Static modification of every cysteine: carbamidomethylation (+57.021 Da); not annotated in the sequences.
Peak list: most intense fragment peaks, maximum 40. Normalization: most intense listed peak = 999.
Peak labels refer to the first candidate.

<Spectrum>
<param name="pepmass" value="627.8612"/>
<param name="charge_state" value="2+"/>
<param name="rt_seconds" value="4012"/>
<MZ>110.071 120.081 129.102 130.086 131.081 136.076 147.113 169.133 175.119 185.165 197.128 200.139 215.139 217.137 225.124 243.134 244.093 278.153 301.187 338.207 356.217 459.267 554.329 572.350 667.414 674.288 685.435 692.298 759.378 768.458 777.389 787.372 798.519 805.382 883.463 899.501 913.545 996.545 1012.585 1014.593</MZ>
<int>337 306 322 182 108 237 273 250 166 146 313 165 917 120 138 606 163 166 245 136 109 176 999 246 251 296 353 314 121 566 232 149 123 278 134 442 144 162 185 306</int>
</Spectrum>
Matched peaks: y1 (147.11) | y3 (301.19) | y6 (554.33) | y7 (667.41) | y8 (768.46) | y9 (899.50) | y10 (1012.59) | b2 (243.13) | b3 (356.22) | y1-H2O (129.10) | y1-NH3 (130.09) | b2-H2O (225.12) | b3-H2O (338.21) | a2 (215.14)
Sequence: ELLMTLPGVGPK
Chance of being right: 99%
Also possible: none close
Chemical formula: C57H99N13O16S
Calculated monoisotopic mass: 1253.7053 Da
Share of listed intensity explained: 49%
Backbone bonds with an ion: 7 of 11
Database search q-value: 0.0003
Neutral mass: 1253.708 Da
Residues whose order the peaks leave open: E1-L2, P7-V9, G10-P11

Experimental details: Proteins were subjected to digestion with trypsin. Mass spectrometer Orbitrap Exploris 480, fragmentation HCD.